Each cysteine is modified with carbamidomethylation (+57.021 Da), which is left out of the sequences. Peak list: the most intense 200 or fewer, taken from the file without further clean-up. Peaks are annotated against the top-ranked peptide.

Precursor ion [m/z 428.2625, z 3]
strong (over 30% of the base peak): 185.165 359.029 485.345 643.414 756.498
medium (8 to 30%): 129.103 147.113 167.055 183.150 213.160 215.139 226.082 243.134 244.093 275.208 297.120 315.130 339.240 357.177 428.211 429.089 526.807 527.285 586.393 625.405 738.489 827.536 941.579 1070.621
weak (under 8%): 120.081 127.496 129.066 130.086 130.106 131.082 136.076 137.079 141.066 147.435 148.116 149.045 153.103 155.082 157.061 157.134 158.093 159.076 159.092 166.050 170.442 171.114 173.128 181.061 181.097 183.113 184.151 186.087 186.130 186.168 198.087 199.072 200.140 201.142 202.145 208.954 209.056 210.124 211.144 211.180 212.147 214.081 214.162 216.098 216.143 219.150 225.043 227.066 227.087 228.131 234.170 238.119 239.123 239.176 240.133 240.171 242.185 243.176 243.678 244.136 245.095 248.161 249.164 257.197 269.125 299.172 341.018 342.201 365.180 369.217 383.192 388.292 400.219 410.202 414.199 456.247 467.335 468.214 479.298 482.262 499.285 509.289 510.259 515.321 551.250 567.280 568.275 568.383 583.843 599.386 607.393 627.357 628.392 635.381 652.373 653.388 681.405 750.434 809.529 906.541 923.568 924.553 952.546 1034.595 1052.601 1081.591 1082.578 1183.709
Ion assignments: 147.113 (y1), 275.208 (y2), 388.292 (y3), 485.345 (y4), 243.176 (y4++), 586.393 (y5), 643.414 (y6), 756.498 (y7), 827.536 (y8), 941.579 (y9), 1070.621 (y10), 1183.709 (y11), 213.160 (b2), 342.201 (b3), 456.247 (b4), 527.285 (b5), 129.103 (y1-H2O), 130.086 (y1-NH3), 257.197 (y2-H2O), 467.335 (y4-H2O), 568.383 (y5-H2O), 625.405 (y6-H2O), 738.489 (y7-H2O), 809.529 (y8-H2O), 923.568 (y9-H2O), 924.553 (y9-NH3), 526.807 (y10-H2O++), 583.843 (y11-NH3++), 510.259 (b5-NH3), 185.165 (a2), 499.285 (a5), 131.082 (internal-GT-CO), 141.066 (internal-GT-H2O), 158.093 (internal-NA-CO), 159.076 (internal-GT), 171.114 (internal-LG), 183.150 (internal-PI-CO), 186.087 (internal-NA), 211.144 (internal-PI), 215.139 (internal-IE-CO), 216.098 (internal-EN-CO), 226.082 (internal-EN-H2O), 242.185 (internal-IK), 243.134 (internal-IE), 244.093 (internal-EN), 297.120 (internal-ENA-H2O), 299.172 (internal-NAL), 315.130 (internal-ENA), 339.240 (internal-PIK), 357.177 (internal-IEN), 428.211 (internal-IENA), 130.106 (y1-H2O M+1), 148.116 (y1 M+1), 184.151 (internal-PI-CO M+1), 186.168 (a2 M+1), 212.147 (internal-PI M+1), 214.162 (b2 M+1), 216.143 (internal-IE-CO M+1), 227.087 (internal-EN-H2O M+1), 243.678 (y4++ M+1), 245.095 (internal-EN M+1)
Call: VIENALGTPIKK
Confidence: 0.99
PTMs: none
Chemical formula: C58H103N15O17
Intensity explained: 73%
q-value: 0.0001

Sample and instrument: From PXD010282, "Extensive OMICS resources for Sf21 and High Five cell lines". Species in the dataset: Spodoptera frugiperda and Trichoplusia ni. Sample details: strain: High Five; material: cells; extract: tryptic peptides, high pH reversed-phase prefractionated; method: MaxQuant Andromeda peak list, HCD FTMS. Proteolysis: trypsin. Fragment m/z values are singly charged equivalents where a charge could be assigned, and as recorded otherwise.